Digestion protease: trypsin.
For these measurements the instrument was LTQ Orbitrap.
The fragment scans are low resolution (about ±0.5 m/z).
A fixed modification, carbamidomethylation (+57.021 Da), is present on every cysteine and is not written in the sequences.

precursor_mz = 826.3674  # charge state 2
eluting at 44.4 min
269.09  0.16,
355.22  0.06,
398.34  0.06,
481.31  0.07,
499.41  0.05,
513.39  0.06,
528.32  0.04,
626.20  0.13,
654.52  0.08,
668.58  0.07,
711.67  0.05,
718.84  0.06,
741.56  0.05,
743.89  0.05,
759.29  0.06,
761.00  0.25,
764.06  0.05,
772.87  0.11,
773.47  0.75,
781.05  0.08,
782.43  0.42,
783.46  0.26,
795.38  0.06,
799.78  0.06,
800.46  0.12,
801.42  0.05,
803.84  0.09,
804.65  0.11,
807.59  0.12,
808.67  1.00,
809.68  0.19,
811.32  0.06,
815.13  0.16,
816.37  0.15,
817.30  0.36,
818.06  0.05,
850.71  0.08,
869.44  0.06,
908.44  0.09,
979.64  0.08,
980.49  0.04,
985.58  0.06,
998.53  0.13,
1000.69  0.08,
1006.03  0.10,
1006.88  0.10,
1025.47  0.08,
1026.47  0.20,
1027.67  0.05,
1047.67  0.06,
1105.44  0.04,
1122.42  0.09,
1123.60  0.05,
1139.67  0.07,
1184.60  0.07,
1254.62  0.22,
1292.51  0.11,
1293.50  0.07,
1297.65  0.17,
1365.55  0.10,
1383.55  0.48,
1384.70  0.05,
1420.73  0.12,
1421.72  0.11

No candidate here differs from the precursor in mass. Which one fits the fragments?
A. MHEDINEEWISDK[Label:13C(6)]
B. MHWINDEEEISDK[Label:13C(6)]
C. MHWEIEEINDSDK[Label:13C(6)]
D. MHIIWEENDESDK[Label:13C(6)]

Option A. The b and y ions that match come to 17 for A, 8 for B, 6 for C and 6 for D.

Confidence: confident, 99%
Peak assignments: 355.22 = y3; 654.52 = y5; 1026.47 = y8; 1139.67 = y9; 1254.62 = y10; 1383.55 = y11; 761.00 = y12++; 269.09 = b2; 398.34 = b3; 626.20 = b5; 869.44 = b7; 998.53 = b8; 1184.60 = b9; 1297.65 = b10; 1122.42 = y9-NH3; 1365.55 = y11-H2O; 817.30 = precursor-H2O++; 1123.60 = y9-NH3 M+1